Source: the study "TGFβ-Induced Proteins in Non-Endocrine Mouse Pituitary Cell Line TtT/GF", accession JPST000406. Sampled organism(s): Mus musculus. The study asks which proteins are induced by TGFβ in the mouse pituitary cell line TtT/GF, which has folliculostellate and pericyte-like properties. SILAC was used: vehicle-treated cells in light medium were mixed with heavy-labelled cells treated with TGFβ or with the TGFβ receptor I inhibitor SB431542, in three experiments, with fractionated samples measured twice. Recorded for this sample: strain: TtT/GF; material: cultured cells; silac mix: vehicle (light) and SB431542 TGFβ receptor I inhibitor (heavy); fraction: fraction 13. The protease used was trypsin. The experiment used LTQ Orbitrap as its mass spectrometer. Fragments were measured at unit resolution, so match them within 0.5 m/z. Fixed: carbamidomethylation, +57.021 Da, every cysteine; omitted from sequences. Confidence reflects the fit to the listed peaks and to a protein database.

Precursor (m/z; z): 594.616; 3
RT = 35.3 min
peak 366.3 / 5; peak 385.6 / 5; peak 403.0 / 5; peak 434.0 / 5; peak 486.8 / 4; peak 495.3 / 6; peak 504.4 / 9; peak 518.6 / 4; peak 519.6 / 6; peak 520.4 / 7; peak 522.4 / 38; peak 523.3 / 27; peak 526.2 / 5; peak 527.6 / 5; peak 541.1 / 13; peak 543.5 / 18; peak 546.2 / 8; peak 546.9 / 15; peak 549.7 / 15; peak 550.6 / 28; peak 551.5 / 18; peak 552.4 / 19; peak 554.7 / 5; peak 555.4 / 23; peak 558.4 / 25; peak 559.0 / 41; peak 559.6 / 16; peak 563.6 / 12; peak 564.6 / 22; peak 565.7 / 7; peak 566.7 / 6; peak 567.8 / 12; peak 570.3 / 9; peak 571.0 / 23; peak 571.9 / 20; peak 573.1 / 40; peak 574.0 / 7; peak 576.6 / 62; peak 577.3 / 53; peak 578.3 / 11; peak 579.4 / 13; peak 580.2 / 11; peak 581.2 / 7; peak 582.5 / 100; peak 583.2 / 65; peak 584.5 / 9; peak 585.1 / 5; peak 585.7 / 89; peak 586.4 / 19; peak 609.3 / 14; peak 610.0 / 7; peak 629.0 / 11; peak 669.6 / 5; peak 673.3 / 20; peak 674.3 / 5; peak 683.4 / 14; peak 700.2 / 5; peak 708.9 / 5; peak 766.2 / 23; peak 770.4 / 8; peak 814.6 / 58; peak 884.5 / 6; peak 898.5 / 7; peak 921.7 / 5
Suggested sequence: SHLGMFPQNSTSEANR[+6.0201] - 99%
PTMs: a heavy SILAC label on R16
Calculated monoisotopic mass: 1780.8258 Da
Intensity explained: 21%
Bonds covered: 7 of 15
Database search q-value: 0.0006
Peaks accounted for: y3 (366.3) | y4 (495.3) | b5 (526.2) | b10++ (550.6) | y10++ (555.4) | y5 (582.5) | y11++ (629.0) | b6 (673.3) | b6 M+1 (674.3) | y6 (683.4) | b13++ (708.9) | y7 or b7 (770.4) | y8 (884.5) | b8 (898.5)